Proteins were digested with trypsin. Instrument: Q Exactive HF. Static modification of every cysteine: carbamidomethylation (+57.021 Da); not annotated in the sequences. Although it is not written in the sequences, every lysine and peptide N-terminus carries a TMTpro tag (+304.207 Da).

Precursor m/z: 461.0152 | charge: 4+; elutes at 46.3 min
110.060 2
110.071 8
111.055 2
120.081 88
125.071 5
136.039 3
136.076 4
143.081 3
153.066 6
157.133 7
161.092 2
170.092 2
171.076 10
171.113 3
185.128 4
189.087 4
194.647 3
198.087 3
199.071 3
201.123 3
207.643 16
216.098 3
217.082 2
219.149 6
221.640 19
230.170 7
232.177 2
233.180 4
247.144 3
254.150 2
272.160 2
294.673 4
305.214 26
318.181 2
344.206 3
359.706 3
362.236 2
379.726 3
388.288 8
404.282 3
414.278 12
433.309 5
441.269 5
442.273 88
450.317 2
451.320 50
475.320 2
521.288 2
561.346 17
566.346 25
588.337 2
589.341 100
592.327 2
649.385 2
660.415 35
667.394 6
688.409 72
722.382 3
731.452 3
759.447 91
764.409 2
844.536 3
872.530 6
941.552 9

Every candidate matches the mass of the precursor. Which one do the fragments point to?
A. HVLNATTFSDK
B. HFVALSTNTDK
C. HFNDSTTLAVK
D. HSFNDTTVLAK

The answer is B, HFVALSTNTDK. In terms of matched b and y ions, the counts are 4 for A, 9 for B, 4 for C and 3 for D.

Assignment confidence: firm
Labelled peaks: H immonium at 110.071 | F immonium at 120.081 | int. AL-CO at 157.133 | int. ST-CO at 161.092 | int. ST-H2O at 171.076 | int. VA at 171.113 | int. AL at 185.128 | int. ST at 189.087 | int. TN-H2O at 198.087 | int. TD-H2O at 199.071 | int. LS at 201.123 | int. TN at 216.098 | int. TD at 217.082 | int. FV-CO at 219.149 | b1^2 at 221.640 | int. FV at 247.144 | int. ALS-H2O at 254.150 | int. ALS at 272.160 | whole tag at 305.214 | int. FVA at 318.181 | a1 at 414.278 | y1-H2O at 433.309 | b1 at 442.273 | y1 at 451.320 | a2 at 561.346 | y2 at 566.346 | b2 at 589.341 | y3-H2O at 649.385 | a3 at 660.415 | y3 at 667.394 | b3 at 688.409 | a4 at 731.452 | b4 at 759.447 | y4-NH3 at 764.409 | a5 at 844.536 | b5 at 872.530 | b6-H2O at 941.552